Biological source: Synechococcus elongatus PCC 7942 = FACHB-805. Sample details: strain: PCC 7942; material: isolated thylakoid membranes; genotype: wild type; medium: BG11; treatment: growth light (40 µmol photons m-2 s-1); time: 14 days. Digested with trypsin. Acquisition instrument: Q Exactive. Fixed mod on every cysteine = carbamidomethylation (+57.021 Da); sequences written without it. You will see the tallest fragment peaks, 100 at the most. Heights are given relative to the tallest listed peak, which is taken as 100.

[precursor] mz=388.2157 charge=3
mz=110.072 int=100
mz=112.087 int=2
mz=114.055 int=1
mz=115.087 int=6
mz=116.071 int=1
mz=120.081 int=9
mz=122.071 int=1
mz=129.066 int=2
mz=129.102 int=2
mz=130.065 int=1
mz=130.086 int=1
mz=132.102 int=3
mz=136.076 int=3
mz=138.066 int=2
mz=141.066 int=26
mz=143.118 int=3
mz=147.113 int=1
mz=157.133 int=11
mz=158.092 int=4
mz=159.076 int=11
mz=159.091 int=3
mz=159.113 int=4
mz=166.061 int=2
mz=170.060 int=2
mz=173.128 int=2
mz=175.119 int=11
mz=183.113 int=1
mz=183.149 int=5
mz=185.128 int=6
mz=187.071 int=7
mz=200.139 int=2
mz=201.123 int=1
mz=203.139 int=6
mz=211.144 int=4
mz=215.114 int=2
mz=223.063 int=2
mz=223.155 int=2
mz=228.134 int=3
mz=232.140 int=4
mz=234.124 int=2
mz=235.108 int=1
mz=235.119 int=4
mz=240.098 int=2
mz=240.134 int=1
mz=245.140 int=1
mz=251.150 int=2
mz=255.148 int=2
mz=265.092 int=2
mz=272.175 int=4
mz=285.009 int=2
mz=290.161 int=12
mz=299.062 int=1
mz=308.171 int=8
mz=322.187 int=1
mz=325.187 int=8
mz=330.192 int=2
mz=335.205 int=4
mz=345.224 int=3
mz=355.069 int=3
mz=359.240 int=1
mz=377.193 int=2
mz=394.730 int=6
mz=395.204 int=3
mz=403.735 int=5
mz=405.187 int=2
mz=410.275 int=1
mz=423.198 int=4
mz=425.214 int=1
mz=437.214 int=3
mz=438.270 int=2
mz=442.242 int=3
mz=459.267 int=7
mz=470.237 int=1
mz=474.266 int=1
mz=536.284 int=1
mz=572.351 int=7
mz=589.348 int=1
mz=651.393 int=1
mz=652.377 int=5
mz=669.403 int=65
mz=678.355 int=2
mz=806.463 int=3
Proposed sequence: ADGLHPLNLGR, secure, 99%
From protein: Bifunctional protein FolD (folD, Q31Q60)
Location: 120-130
Precursor neutral mass: 1161.625 Da
Peptide ends: one end was not made by the enzyme
Explained peaks:
- imm(H), 110.07
- imm(R-17), 112.09
- y1-17, 158.09
- a2, 159.08
- y1, 175.12
- internal PL-28, 183.15
- b2, 187.07
- internal LN-28, 200.14
- internal PL, 211.14
- y2-17, 215.11
- internal LH-28, 223.16
- internal LN, 228.13
- y2, 232.14
- internal HP, 235.12
- internal LH, 251.15
- internal GLH, 308.17
- internal PLN, 325.19
- y6^2+, 335.21
- y3, 345.22
- y7^2+, 403.74
- internal DGLH, 423.20
- internal PLNL, 438.27
- y4-17, 442.24
- y4, 459.27
- y5, 572.35
- y6-17, 652.38
- y6, 669.40
- y7, 806.46